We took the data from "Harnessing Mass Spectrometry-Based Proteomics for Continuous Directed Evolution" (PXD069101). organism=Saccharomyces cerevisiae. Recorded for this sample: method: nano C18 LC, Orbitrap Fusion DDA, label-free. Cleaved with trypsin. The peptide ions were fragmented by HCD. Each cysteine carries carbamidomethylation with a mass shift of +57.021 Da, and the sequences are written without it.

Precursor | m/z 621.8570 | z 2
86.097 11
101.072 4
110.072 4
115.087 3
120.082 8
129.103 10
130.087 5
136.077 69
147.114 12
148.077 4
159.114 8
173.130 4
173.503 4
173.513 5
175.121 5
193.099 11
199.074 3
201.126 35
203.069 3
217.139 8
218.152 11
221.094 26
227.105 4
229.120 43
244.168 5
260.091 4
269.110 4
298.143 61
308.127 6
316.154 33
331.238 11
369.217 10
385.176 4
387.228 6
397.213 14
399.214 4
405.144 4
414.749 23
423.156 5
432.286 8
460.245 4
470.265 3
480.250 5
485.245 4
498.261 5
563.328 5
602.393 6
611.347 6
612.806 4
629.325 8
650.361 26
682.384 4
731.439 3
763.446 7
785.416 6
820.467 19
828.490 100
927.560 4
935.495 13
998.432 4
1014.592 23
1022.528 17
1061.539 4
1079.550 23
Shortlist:
1) VESVPEASILAK: near certain, 99%
Modifications: none; Formula: C55H95N13O19; Mass error: +10.2 ppm; Matched intensity: 53%; Bond coverage: 8 of 11; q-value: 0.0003; Neutral mass: 1241.699 Da; Cleavage: one end was not made by the enzyme
What each peak is:
ion	m/z
y1	147.114
y2	218.152
y3	331.238
y6	602.393
y7	731.439
y8	828.490
y8++	414.749
y9	927.560
y10	1014.592
b2	229.120
b3	316.154
y1-H2O	129.103
y1-NH3	130.087
b3-H2O	298.143
b4-H2O	397.213
a2	201.126
PE internal	227.105
PEAS internal	385.176
PEASI internal	498.261
PEASIL internal	611.347
imm(L/I)	86.097